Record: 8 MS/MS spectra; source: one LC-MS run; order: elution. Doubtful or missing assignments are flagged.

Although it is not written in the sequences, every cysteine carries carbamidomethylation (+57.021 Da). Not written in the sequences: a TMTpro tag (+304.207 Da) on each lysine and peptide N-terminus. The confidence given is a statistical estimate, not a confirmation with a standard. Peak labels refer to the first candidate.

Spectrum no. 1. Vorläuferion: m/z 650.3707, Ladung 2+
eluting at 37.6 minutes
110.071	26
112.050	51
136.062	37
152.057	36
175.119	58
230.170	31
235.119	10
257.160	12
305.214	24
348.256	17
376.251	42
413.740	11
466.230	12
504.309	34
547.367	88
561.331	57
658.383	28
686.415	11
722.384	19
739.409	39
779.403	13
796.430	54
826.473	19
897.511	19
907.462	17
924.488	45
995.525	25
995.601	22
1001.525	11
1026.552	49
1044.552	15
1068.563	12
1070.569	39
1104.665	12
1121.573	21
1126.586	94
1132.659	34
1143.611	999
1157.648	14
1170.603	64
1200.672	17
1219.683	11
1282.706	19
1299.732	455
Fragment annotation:
- y1, 175.119
- y7, 739.409
- y8, 796.430
- y9, 924.488
- b1, 376.251
- b2, 504.309
- b3, 561.331
- b4, 658.383
- b6, 826.473
- b7, 897.511
- b8, 1026.552
- y2-NH3, 257.160
- y7-NH3, 722.384
- y8-NH3, 779.403
- y9-NH3, 907.462
- a1, 348.256
- precursor, 1299.732
- cleaved tag, 305.214
Ranked matches:
- AQGPPAAEVR | 0.99
Mods: only the fixed ones; Organism: Rattus norvegicus

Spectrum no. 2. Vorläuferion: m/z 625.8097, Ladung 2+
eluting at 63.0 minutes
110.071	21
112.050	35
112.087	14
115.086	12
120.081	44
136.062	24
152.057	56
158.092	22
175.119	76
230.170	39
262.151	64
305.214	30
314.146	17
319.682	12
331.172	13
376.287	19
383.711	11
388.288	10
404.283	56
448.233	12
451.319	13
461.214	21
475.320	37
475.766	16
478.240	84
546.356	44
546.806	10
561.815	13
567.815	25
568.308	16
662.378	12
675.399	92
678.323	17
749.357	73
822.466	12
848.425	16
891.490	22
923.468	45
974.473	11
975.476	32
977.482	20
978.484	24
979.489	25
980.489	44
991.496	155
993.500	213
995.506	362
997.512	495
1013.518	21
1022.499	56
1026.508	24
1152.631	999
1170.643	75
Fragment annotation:
- y1, 175.119
- y2, 262.151
- b1, 404.283
- b2, 475.320
- b3, 546.356
- b4, 675.399
- b5, 822.466
- y1-NH3, 158.092
- y3-H3PO4, 331.172
- y4-H3PO4, 478.240
- y6-H3PO4, 678.323
- y7-H3PO4, 749.357
- b6-H3PO4, 891.490
- a1, 376.287
- immonium R-NH3, 112.087
- immonium F, 120.081
- cleaved tag, 305.214
Ranked matches:
- VAAEFS[+79.9663]SR | 0.98
Mods: phosphorylation on S6; Organism: Rattus norvegicus

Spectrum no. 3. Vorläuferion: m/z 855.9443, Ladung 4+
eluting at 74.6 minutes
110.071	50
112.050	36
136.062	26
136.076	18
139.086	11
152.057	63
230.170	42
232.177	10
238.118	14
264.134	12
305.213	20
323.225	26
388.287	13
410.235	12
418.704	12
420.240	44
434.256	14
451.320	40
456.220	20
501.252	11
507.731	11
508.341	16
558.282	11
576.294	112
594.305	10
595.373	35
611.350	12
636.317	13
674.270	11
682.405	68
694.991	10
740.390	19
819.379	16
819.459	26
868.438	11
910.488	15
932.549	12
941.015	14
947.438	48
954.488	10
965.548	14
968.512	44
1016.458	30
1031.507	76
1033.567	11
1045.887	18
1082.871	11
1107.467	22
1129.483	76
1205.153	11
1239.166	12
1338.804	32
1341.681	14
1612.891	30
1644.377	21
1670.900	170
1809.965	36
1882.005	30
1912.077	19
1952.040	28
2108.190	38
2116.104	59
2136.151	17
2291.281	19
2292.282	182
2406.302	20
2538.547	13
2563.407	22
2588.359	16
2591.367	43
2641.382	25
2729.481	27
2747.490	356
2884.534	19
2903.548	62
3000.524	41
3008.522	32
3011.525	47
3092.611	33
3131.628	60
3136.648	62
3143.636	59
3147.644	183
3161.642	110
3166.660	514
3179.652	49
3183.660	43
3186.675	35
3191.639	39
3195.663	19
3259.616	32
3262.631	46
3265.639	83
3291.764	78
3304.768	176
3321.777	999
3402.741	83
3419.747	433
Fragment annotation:
- y1, 451.320
- y2, 508.341
- y3, 595.373
- y4, 682.405
- y5, 819.459
- y5(2+), 410.235
- y6, 932.549
- y10, 1338.804
- y15, 1912.077
- y17, 2108.190
- y19, 2292.282
- y21, 2563.407
- y23, 2747.490
- b1, 420.240
- b3, 674.270
- b6(2+), 507.731
- b7, 1129.483
- b16(3+), 694.991
- y23-H2O, 2729.481
- y25-H3PO4, 2903.548
- b3-H3PO4, 576.294
- b7-H3PO4, 1031.507
- b22-H3PO4, 2641.382
- internal PSRD, 456.220
- immonium H, 110.071
- cleaved tag, 305.213
Ranked matches:
- DSS[+79.9663]PSRDPSPVCGSLRPPIVIHSSGK | 0.85
- DS[+79.9663]SPSRDPSPVCGSLRPPIVIHSSGK | 0.10
Positional isomers that this scan does not fully resolve.
Mods: phosphorylation on S3; Organism: Rattus norvegicus

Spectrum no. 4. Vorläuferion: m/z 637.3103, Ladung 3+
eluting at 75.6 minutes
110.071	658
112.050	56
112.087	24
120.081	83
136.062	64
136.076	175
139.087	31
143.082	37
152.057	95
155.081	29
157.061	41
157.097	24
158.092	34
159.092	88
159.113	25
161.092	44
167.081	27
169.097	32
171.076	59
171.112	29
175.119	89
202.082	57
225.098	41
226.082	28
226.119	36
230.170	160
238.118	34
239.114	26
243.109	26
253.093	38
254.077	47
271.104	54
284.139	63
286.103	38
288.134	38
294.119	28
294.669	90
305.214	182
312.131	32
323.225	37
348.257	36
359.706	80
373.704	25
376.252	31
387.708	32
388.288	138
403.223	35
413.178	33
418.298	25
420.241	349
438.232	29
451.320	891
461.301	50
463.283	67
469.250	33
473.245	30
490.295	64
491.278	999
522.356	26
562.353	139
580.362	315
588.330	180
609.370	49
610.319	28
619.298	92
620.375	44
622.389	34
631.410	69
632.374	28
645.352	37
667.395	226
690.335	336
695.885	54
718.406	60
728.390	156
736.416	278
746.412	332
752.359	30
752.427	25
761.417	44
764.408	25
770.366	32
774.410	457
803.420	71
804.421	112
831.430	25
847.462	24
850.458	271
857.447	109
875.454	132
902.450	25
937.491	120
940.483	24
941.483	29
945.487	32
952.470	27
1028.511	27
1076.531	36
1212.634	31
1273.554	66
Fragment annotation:
- y1, 451.320
- y2, 580.362
- y3, 667.395
- b1, 420.241
- b2, 491.278
- b3, 588.330
- b4, 774.410
- b5, 875.454
- b7, 1076.531
- y2-H2O, 562.353
- y4-H3PO4, 736.416
- y5-H3PO4, 850.458
- y6-H3PO4, 937.491
- y6-H3PO4(2+), 469.250
- b5-H2O, 857.447
- a2, 463.283
- a4, 746.412
- a5, 847.462
- internal AP, 169.097
- internal SN, 202.082
- internal PW, 284.139
- internal WT, 288.134
- immonium W, 159.092
- cleaved tag, 305.214
Ranked matches:
- DAPWTSNS[+79.9663]SEK | 0.95
Mods: phosphorylation on S8; Organism: Rattus norvegicus

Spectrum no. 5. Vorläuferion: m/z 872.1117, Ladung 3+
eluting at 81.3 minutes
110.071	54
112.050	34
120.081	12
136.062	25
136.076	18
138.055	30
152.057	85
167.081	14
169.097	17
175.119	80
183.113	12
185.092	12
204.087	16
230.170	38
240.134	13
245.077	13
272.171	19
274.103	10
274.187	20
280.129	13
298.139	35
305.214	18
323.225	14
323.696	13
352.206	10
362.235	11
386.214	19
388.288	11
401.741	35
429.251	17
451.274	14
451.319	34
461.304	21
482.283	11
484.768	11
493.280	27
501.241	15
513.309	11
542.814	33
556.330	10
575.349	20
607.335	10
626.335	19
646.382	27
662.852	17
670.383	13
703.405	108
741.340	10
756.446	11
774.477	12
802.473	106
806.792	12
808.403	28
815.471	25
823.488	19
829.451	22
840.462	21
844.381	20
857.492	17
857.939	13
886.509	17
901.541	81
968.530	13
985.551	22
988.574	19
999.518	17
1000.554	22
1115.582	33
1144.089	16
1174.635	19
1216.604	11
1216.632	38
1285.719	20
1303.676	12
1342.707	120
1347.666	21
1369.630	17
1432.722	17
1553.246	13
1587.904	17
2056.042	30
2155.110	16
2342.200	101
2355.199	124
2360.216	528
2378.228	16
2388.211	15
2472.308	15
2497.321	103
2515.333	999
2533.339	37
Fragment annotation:
- y1, 175.119
- y6, 741.340
- b1, 362.235
- b2, 461.304
- b4, 575.349
- b5, 646.382
- b6, 703.405
- b7, 802.473
- b8, 901.541
- b9, 988.574
- b11, 1174.635
- b12, 1303.676
- b13, 1432.722
- y5-H3PO4, 556.330
- y7-H3PO4, 756.446
- y8-H3PO4, 857.492
- y8-H3PO4(2+), 429.251
- y9-H3PO4, 985.551
- y9-H3PO4(2+), 493.280
- y10-H3PO4(2+), 542.814
- y11-H3PO4(2+), 607.335
- y12-H3PO4, 1342.707
- y15-H3PO4(2+), 808.403
- y16-H3PO4(2+), 857.939
- y21-H3PO4, 2056.042
- y22-H3PO4, 2155.110
- a7, 774.477
- internal SAD, 274.103
- cleaved tag, 305.214
Ranked matches:
- GVGGAGVVSADEEVQTLSGS[+79.9663]VRR | 0.80
- GVGGAGVVSADEEVQTLS[+79.9663]GSVRR | 0.15
Positional isomers that this scan does not fully resolve.

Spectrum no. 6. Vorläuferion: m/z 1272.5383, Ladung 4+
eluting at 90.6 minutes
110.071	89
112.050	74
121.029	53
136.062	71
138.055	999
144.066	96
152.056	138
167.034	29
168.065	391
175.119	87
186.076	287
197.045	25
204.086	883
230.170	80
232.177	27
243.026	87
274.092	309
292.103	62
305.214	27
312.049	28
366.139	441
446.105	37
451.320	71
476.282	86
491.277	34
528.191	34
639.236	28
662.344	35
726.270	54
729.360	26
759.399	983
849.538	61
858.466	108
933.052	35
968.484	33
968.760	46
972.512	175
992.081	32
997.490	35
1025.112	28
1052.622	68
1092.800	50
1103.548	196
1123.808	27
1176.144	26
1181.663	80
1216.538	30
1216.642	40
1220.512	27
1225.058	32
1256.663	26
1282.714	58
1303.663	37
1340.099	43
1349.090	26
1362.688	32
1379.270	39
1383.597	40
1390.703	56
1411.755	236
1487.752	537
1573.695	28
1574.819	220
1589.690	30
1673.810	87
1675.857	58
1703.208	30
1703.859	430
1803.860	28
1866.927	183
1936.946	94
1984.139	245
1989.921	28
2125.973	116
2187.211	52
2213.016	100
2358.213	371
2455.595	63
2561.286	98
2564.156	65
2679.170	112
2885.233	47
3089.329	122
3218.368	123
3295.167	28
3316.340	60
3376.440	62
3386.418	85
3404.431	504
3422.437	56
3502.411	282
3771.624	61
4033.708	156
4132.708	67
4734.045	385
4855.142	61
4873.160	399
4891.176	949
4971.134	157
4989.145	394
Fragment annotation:
- y1, 175.119
- y4, 476.282
- y6, 662.344
- y7, 759.399
- y8, 858.466
- y9, 972.512
- y10, 1103.548
- y11, 1216.642
- y12, 1303.663
- y13, 1390.703
- y14, 1487.752
- y16, 1673.810
- y20, 2125.973
- b2, 491.277
- b4, 1052.622
- b5, 1181.663
- b6, 1282.714
- b7, 1411.755
- b8, 1574.819
- b9, 1703.859
- b10, 1866.927
- b11-H3PO4(2+), 968.484
- b18-H3PO4(2+), 1349.090
- b23-H3PO4, 3316.340
- b25-H3PO4, 3502.411
- a9, 1675.857
- immonium H, 110.071
- cleaved tag, 305.214
Ranked matches:
- GEKEETEYEYS[+79.9663]GSEEEDDS[+79.9663]HGEEGEPSSIMNVPGESTLR | 0.40
- GEKEETEYEYSGS[+79.9663]EEEDDS[+79.9663]HGEEGEPSSIMNVPGESTLR | 0.35
- GEKEETEYEYS[+79.9663]GS[+79.9663]EEEDDSHGEEGEPSSIMNVPGESTLR | 0.25
Positional isomers that this scan does not fully resolve.
Organism: Rattus norvegicus

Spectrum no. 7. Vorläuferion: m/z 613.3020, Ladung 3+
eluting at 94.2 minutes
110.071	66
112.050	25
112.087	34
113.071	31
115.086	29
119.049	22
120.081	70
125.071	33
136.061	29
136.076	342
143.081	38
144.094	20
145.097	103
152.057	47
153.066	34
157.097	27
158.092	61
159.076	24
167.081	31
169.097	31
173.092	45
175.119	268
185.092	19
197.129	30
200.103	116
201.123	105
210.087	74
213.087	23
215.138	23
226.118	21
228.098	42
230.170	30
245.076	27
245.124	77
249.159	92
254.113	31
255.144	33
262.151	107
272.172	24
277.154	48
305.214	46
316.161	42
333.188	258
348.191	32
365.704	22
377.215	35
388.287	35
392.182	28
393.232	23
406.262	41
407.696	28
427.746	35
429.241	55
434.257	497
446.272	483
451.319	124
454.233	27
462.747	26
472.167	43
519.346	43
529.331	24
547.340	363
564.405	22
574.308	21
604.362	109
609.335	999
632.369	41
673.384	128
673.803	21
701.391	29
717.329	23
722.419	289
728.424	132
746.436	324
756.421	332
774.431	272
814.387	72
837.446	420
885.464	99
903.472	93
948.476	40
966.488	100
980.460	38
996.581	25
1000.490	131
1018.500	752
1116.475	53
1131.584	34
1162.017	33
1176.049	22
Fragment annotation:
- y1, 175.119
- y2, 262.151
- y3, 333.188
- y4, 446.272
- y5, 609.335
- y6, 722.419
- y7, 837.446
- y8, 966.488
- b1, 434.257
- b2, 547.340
- b3, 604.362
- b7, 1116.475
- y1-NH3, 158.092
- y2-NH3, 245.124
- y3-NH3, 316.161
- y4-NH3, 429.241
- y8-H2O, 948.476
- b2-H2O, 529.331
- b4-H3PO4, 673.384
- b5-H3PO4, 774.431
- b6-H3PO4, 903.472
- b7-H3PO4, 1018.500
- b8-H3PO4, 1131.584
- a1, 406.262
- a2, 519.346
- internal AS, 159.076
- internal ED, 245.076
- internal IY-CO, 249.159
- internal IY, 277.154
- internal YLA, 348.191
- internal DIY, 392.182
- immonium R-NH3, 112.087
- immonium Y, 136.076
- cleaved tag, 305.214
Ranked matches:
- ELGS[+79.9663]TEDIYLASR | 0.85
- ELGST[+79.9663]EDIYLASR | 0.15
Positional isomers that this scan does not fully resolve.
Mods: phosphorylation on S4

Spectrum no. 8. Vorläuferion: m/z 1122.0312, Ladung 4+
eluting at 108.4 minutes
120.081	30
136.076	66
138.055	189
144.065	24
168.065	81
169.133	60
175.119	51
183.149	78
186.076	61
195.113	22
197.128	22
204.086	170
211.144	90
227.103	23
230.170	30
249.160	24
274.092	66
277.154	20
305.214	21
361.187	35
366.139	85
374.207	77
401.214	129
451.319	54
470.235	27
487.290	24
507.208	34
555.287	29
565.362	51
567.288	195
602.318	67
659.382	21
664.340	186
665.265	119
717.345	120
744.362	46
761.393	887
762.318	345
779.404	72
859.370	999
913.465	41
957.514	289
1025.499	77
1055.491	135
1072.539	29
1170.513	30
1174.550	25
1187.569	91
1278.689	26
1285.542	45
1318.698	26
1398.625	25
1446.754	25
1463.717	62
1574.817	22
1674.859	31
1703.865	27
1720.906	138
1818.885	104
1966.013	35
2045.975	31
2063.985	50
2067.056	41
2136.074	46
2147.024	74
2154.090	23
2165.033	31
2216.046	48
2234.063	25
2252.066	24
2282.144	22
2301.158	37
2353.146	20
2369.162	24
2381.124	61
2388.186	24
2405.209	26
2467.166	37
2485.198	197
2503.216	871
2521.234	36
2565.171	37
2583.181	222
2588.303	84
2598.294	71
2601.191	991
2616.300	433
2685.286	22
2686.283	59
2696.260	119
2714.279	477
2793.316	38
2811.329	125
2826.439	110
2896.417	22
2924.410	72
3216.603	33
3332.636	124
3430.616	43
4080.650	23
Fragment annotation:
- y1, 175.119
- y3, 401.214
- y5, 665.265
- y6, 762.318
- y7, 859.370
- y9, 1055.491
- y10, 1170.513
- y11, 1285.542
- y12, 1398.625
- b5, 1318.698
- b6, 1446.754
- b7, 1574.817
- b8, 1703.865
- b9, 1818.885
- b12, 2063.985
- b13, 2165.033
- b14, 2252.066
- b17, 2601.191
- b18, 2714.279
- b19, 2811.329
- b20, 2924.410
- b24, 3430.616
- y4-H3PO4, 470.235
- y5-H3PO4, 567.288
- y6-H3PO4, 664.340
- y7-H3PO4, 761.393
- y9-H3PO4, 957.514
- y10-H3PO4, 1072.539
- y11-H3PO4, 1187.569
- y13-H3PO4, 1463.717
- y19-H3PO4, 2136.074
- y19-H2O, 2216.046
- b3-H3PO4, 659.382
- b7-NH3(2+), 779.404
- b9-H3PO4, 1720.906
- b12-H3PO4, 1966.013
- b12-H2O, 2045.975
- b13-H3PO4, 2067.056
- b13-H2O, 2147.024
- b14-H3PO4, 2154.090
- b15-H3PO4, 2301.158
- b15-H2O, 2381.124
- b16-H3PO4, 2388.186
- b17-H3PO4, 2503.216
- b17-H2O, 2583.181
- b18-H3PO4, 2616.300
- b18-H2O, 2696.260
- b19-H2O, 2793.316
- b20-H3PO4, 2826.439
- b24-H3PO4, 3332.636
- a18, 2686.283
- a20, 2896.417
- internal PV-CO, 169.133
- internal LP-CO, 183.149
- internal PP, 195.113
- internal PV, 197.128
- internal LP, 211.144
- internal PE, 227.103
- internal LY-CO, 249.160
- internal LY, 277.154
- internal PLY, 374.207
- internal LPLY, 487.290
- internal YLDD, 507.208
- internal PLYLD, 602.318
- internal PLYLDD, 717.345
- immonium F, 120.081
- immonium Y, 136.076
- cleaved tag, 305.214
Ranked matches:
- RES[+79.9663]KEQQEDSSATSFSDLPLYLDDPVPPPS[+79.9663]PER | 0.99
Mods: phosphorylation on S3 and phosphorylation on S30; Organism: Rattus norvegicus

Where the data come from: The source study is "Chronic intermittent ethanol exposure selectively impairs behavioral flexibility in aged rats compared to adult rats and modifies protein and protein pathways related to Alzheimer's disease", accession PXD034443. The sample derives from Rattus norvegicus. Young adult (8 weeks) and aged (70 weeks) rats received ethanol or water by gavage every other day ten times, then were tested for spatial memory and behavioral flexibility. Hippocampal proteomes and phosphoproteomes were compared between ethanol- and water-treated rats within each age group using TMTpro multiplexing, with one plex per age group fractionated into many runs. Experimental condition: material: hippocampus; time: young adult (8 weeks old at start); extract: phosphopeptide enrichment; tmt mix: ethanol gavage and water gavage rats; fraction: 10. Cleaved with trypsin. Spectra from Q Exactive HF.